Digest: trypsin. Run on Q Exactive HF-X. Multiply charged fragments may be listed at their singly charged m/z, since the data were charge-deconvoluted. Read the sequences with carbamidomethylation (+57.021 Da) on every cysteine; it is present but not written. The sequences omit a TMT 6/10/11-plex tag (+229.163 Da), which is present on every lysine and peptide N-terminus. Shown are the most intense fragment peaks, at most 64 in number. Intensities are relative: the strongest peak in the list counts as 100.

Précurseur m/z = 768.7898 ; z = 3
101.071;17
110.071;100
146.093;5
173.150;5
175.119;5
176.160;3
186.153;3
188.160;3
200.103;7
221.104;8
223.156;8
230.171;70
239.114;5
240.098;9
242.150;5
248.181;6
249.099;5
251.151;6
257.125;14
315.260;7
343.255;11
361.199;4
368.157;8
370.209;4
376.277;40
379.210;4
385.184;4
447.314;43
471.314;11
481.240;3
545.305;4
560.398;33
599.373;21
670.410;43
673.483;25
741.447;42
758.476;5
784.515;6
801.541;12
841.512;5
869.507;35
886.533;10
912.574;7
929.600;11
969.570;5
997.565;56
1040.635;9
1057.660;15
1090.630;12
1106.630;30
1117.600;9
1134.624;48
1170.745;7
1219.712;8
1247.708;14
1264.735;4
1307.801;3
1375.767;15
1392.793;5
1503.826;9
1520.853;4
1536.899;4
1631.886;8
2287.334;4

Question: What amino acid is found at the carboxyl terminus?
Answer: Residue: lysine (K).

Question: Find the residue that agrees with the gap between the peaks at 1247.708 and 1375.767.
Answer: Difference 128.059, in line with glutamine (Q) (residue mass 128.059).

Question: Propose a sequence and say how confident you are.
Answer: LQQAAQQHIQQQLLAK
P(correct): 99%

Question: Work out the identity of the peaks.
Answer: 376.277 y1, 447.314 y2, 560.398 y3, 673.483 y4, 801.541 y5, 929.600 y6, 1057.660 y7, 1170.745 y8, 1307.801 y9, 343.255 b1, 471.314 b2, 599.373 b3, 670.410 b4, 741.447 b5, 869.507 b6, 997.565 b7, 1134.624 b8, 1247.708 b9, 1375.767 b10, 1503.826 b11, 1631.886 b12, 784.515 y5-NH3, 912.574 y6-NH3, 1040.635 y7-NH3, 1117.600 b8-NH3, 315.260 a1, 841.512 a6, 969.570 a7, 1106.630 a8, 1219.712 a9, 200.103 QA internal, 223.156 HI-CO internal, 242.150 IQ internal, 251.151 HI internal, 257.125 QQ internal, 370.209 IQQ internal, 379.210 QHI internal, 385.184 QQQ internal, 101.071 immonium Q, 110.071 immonium H, 230.171 tag ion

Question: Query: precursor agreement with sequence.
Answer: Theoretical m/z = 768.7899, thus error = -0.2 ppm.